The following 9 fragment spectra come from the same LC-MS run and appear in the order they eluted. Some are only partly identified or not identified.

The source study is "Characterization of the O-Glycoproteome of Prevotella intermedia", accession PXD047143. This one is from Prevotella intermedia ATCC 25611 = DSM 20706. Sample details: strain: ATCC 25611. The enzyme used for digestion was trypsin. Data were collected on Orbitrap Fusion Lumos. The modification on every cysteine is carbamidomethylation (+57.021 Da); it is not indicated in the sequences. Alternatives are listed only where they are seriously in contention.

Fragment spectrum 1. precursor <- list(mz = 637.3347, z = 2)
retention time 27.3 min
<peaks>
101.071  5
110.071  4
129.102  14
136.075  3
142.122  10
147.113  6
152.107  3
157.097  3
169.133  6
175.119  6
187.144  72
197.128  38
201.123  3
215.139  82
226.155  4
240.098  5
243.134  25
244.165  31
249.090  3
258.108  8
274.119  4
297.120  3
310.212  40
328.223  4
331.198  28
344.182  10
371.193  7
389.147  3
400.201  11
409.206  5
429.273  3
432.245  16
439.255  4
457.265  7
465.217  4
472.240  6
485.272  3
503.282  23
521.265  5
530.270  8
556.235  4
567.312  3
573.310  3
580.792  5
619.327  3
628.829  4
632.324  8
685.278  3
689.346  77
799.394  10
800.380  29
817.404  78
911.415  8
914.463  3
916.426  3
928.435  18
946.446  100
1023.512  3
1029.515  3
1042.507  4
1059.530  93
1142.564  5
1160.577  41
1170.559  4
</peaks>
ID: ITLEQGEATSPK (very high)
Precursor mass error: -1.0 ppm; Matched intensity: 91%
Annotated peaks: 101.07 = immonium Q | 129.10 = y1-H2O | 147.11 = y1 | 187.14 = a2 | 197.13 = b2-H2O | 215.14 = b2 | 226.16 = y2-H2O | 240.10 = int(EQ-H2O) | 243.13 = int(LE) | 244.17 = y2 | 258.11 = int(EQ) | 310.21 = b3-H2O | 328.22 = b3 | 331.20 = y3 | 344.18 = int(TLE) | 371.19 = int(LEQ) | 400.20 = y8-H2O^2+ | 409.21 = y8^2+ | 429.27 = a4 | 432.25 = y4 | 439.26 = b4-H2O | 457.27 = b4 | 465.22 = y9-NH3^2+ | 472.24 = int(TLEQ) | 485.27 = y5-H2O | 503.28 = y5 | 521.27 = y10-H2O^2+ | 530.27 = y10^2+ | 567.31 = b5-H2O | 580.79 = y11^2+ | 632.32 = y6 | 689.35 = y7 | 799.39 = y8-H2O | 800.38 = y8-NH3 | 817.40 = y8 | 928.44 = y9-H2O | 946.45 = y9 | 1042.51 = y10-NH3 | 1059.53 = y10 | 1142.56 = y11-H2O | 1160.58 = y11

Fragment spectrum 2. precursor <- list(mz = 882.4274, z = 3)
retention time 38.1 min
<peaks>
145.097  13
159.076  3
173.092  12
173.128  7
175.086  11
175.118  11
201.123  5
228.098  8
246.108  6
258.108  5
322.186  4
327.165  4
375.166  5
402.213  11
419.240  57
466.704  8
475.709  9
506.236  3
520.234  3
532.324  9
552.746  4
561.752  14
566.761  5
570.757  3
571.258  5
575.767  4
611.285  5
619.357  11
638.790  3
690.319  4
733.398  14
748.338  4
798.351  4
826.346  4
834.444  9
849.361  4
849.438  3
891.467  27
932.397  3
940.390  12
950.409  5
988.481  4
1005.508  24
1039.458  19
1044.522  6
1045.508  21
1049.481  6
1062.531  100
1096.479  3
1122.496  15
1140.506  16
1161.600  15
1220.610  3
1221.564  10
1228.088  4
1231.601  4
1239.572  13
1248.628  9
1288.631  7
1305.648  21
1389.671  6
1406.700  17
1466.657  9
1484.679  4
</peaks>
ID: TAW[+15.9949]AQDHNVTVTGSVGNGTNSLPFR (moderate)
Annotated peaks: 145.10 = a2 | 159.08 = int(TG) | 173.09 = b2 | 173.13 = int(VT-CO) | 175.12 = y1 | 201.12 = int(VT) | 228.10 = int(TGS-H2O) | 246.11 = int(TGS) | 322.19 = y2 | 375.17 = b3 | 402.21 = y3-NH3 | 419.24 = y3 | 520.23 = b9^2+ | 532.32 = y4 | 561.75 = b10-H2O^2+ | 570.76 = b10^2+ | 611.29 = b11-H2O^2+ | 619.36 = y5 | 690.32 = b13-H2O^2+ | 733.40 = y6 | 798.35 = a7 | 826.35 = b7 | 834.44 = y7 | 891.47 = y8 | 940.39 = b8 | 988.48 = y9-NH3 | 1005.51 = y9 | 1039.46 = b9 | 1044.52 = y10-H2O | 1045.51 = y10-NH3 | 1062.53 = y10 | 1122.50 = b10-H2O | 1140.51 = b10 | 1161.60 = y11 | 1221.56 = b11-H2O | 1228.09 = y23-H2O^2+ | 1231.60 = y12-NH3 | 1239.57 = b11 | 1248.63 = y12 | 1288.63 = y13-NH3 | 1305.65 = y13 | 1389.67 = y14-NH3 | 1406.70 = y14 | 1466.66 = b14-H2O | 1484.68 = b14

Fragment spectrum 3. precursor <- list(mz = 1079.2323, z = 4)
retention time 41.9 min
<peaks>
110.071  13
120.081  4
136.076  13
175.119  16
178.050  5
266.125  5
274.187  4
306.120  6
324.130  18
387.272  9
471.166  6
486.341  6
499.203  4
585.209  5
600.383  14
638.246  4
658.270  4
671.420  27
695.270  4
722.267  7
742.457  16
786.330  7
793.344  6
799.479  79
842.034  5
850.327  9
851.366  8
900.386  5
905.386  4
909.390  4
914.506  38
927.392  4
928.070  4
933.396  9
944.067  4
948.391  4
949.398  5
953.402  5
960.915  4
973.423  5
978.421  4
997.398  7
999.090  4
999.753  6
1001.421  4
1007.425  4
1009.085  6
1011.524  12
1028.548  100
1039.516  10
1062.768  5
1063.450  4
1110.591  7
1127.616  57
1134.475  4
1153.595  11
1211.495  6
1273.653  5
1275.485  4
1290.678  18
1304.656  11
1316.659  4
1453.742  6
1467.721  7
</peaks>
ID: GEHM[+15.9949]NHQFYDNEQDKIHQHFFMYYVNN[+0.9840]GTANVLVR selected as M+1 (low) or GEHM[+15.9949]NHQFYDNEQDKIHQHFFMYYVN[+0.9840]NGTANVLVR selected as M+1 (very low) or GEHM[+15.9949]NHQFYDNEQDKIHQHFFMYYVNNGTANVLVR selected as M+2 (very low)
The extra dalton could be deamidation or an isotope peak.
Annotated peaks for the leading candidate: 110.07 = immonium H | 120.08 = immonium F | 136.08 = immonium Y | 175.12 = y1 | 274.19 = y2 | 306.12 = b3-H2O | 324.13 = b3 | 387.27 = y3 | 471.17 = b4 | 486.34 = y4 | 499.20 = b8^2+ | 585.21 = b5 | 600.38 = y5 | 638.25 = b10^2+ | 658.27 = b6-CH4SO | 671.42 = y6 | 695.27 = b11^2+ | 722.27 = b6 | 786.33 = b7-CH4SO | 850.33 = b7 | 851.37 = b20^3+ | 900.39 = b21^3+ | 933.40 = b8-CH4SO | 944.07 = b22^3+ | 997.40 = b8 | 1134.48 = b18^2+ | 1275.49 = b10

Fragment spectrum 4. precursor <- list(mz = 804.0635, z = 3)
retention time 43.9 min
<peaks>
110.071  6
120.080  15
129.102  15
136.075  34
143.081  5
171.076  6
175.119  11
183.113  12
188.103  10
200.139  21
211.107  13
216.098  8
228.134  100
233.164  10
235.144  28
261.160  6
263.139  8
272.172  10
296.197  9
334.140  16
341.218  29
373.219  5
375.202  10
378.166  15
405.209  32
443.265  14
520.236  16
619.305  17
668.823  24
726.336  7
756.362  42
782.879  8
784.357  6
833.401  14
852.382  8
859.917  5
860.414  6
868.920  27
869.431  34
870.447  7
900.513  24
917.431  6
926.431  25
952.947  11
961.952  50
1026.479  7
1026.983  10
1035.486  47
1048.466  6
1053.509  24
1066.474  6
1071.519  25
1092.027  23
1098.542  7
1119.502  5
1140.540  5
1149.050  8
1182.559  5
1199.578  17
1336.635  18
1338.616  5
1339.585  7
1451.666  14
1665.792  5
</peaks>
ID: INLFADATLDHQW[+15.9949]IHVDTER (moderate)
Annotated peaks: 110.07 = immonium H | 120.08 = immonium F | 175.12 = y1 | 200.14 = a2 | 211.11 = b2-NH3 | 228.13 = b2 | 233.16 = int(LF-CO) | 261.16 = int(LF) | 334.14 = int(FAD) | 341.22 = b3 | 375.20 = int(NLF) | 405.21 = y3 | 520.24 = y4 | 619.31 = y5 | 668.82 = y10^2+ | 726.34 = y11^2+ | 756.36 = y6 | 782.88 = y12^2+ | 833.40 = y13^2+ | 859.92 = y14-H2O^2+ | 860.41 = y14-NH3^2+ | 868.92 = y14^2+ | 917.43 = y15-H2O^2+ | 926.43 = y15^2+ | 952.95 = y16-H2O^2+ | 961.95 = y16^2+ | 1026.48 = y17-H2O^2+ | 1026.98 = y17-NH3^2+ | 1035.49 = y17^2+ | 1053.51 = y8-H2O | 1071.52 = y8 | 1092.03 = y18^2+ | 1140.54 = y19-NH3^2+ | 1149.05 = y19^2+ | 1182.56 = y9-NH3 | 1199.58 = y9 | 1336.64 = y10 | 1451.67 = y11 | 1665.79 = y13

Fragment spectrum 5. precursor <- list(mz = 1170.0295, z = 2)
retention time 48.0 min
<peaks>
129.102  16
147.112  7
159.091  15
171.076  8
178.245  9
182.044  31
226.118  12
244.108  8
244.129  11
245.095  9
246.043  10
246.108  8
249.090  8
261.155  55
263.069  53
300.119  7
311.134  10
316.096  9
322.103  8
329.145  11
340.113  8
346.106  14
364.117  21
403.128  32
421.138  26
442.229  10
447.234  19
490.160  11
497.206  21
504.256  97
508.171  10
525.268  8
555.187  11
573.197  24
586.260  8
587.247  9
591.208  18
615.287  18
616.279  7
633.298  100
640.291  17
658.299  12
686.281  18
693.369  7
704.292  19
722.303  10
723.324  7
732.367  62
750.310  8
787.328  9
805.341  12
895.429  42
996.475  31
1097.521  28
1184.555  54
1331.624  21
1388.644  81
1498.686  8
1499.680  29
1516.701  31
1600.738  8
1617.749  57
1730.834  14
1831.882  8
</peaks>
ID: DM[+15.9949]KGSTLTQ[+0.9840]GFSTTYAEGWNK (moderate) or DM[+15.9949]KGSTLTQGFSTTYAEGWNK selected as M+1 (very low)
The extra dalton could be deamidation or an isotope peak.
Annotated peaks for the leading candidate: 129.10 = y1-H2O | 147.11 = y1 | 159.09 = immonium W | 244.13 = y2-NH3 | 246.11 = int(GST) | 261.16 = y2 | 263.07 = b2 | 447.23 = y3 | 504.26 = y4 | 615.29 = y5-H2O | 633.30 = y5

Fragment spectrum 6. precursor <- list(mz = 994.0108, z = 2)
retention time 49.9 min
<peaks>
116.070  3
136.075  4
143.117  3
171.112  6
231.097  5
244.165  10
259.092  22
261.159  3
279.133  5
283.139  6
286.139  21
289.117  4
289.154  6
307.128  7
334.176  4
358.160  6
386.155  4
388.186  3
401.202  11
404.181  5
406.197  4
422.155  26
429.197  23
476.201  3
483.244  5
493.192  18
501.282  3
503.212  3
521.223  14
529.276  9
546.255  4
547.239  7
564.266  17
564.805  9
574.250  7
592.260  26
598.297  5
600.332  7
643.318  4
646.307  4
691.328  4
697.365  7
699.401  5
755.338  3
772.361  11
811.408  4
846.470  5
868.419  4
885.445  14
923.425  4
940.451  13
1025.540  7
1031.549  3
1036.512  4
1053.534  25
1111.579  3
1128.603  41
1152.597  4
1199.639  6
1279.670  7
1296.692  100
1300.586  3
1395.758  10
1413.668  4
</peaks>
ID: AVDE[+14.0157]YVPAPGQFVNELPK (high)
Precursor mass error: -1.4 ppm; Matched intensity: 72%
Annotated peaks: 136.08 = immonium Y | 143.12 = a2 | 171.11 = b2 | 231.10 = int(DE[+14.0157]-CO) | 244.17 = y2 | 259.09 = int(DE[+14.0157]) | 279.13 = int(E[+14.0157]Y-CO) | 283.14 = int(PGQ) | 286.14 = b3 | 289.12 = int(E[+14.0157]Y-H2O) | 307.13 = int(E[+14.0157]Y) | 358.16 = int(VDE[+14.0157]) | 388.19 = int(E[+14.0157]YV-H2O) | 401.20 = a4 | 406.20 = int(E[+14.0157]YV) | 422.16 = int(DE[+14.0157]Y) | 429.20 = b4 | 521.22 = int(VDE[+14.0157]Y) | 529.28 = int(PGQFV) | 564.27 = a5 | 564.81 = y10^2+ | 574.25 = b5-H2O | 592.26 = b5 | 598.30 = int(PAPGQF) | 600.33 = y5 | 643.32 = int(PGQFVN) | 691.33 = b6 | 699.40 = y6 | 846.47 = y7 | 1031.55 = y9 | 1111.58 = y10-NH3 | 1128.60 = y10 | 1199.64 = y11 | 1279.67 = y12-NH3 | 1296.69 = y12 | 1395.76 = y13

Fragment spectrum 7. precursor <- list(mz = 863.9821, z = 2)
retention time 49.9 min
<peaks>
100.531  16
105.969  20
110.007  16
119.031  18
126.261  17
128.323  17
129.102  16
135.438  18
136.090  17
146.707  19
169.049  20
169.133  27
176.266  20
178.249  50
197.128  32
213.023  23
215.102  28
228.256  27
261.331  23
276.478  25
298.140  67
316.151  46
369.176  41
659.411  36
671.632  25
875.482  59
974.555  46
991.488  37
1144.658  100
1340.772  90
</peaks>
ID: VDTAPVGLVTDTLQIGK (high)
Precursor mass error: -0.9 ppm; Matched intensity: 59%
Annotated peaks: 129.10 = y1-H2O | 169.13 = int(PV-CO) | 197.13 = int(PV) | 215.10 = b2 | 298.14 = b3-H2O | 316.15 = b3 | 369.18 = b4-H2O | 659.41 = y6 | 875.48 = y8 | 974.56 = y9 | 1144.66 = y11 | 1340.77 = y13

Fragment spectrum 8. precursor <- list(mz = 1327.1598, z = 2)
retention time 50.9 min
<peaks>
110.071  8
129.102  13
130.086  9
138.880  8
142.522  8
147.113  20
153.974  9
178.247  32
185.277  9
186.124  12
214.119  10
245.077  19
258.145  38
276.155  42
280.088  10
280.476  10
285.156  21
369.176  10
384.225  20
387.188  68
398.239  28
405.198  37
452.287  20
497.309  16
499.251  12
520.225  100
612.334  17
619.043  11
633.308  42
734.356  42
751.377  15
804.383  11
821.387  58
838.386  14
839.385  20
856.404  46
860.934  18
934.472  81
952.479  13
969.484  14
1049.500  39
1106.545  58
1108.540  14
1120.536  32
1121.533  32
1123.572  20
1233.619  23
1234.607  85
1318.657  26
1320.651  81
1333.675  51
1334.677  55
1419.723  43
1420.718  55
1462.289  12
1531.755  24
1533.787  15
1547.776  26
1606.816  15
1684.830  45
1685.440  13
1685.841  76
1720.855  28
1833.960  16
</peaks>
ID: none found

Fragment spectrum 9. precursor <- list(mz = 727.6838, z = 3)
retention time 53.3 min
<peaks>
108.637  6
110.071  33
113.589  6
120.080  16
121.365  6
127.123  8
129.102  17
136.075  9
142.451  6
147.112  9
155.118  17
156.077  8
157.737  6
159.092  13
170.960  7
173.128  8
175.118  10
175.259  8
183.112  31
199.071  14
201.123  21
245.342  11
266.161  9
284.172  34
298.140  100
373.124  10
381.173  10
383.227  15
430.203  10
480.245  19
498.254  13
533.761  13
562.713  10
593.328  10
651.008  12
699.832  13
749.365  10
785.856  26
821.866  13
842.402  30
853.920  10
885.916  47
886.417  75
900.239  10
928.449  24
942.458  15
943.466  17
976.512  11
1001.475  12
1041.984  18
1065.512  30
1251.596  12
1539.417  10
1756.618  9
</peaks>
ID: [+26.0157]-VGDISLGDFWHWEETVHK (high)
Precursor mass error: -1.4 ppm; Matched intensity: 67%
Annotated peaks: 110.07 = immonium H | 120.08 = immonium F | 129.10 = y1-H2O | 147.11 = y1 | 155.12 = a2 | 159.09 = immonium W | 173.13 = int(IS-CO) | 183.11 = b2 | 201.12 = int(IS) | 266.16 = y2-H2O | 284.17 = y2 | 298.14 = b3 | 480.25 = b5-H2O | 498.25 = b5 | 593.33 = b6-H2O | 699.83 = y10^2+ | 785.86 = y12^2+ | 842.40 = y13^2+ | 885.92 = y14^2+ | 886.42 = y14^2+ iso1 | 928.45 = y7 | 942.46 = y15^2+ | 1065.51 = y8 | 1251.60 = y9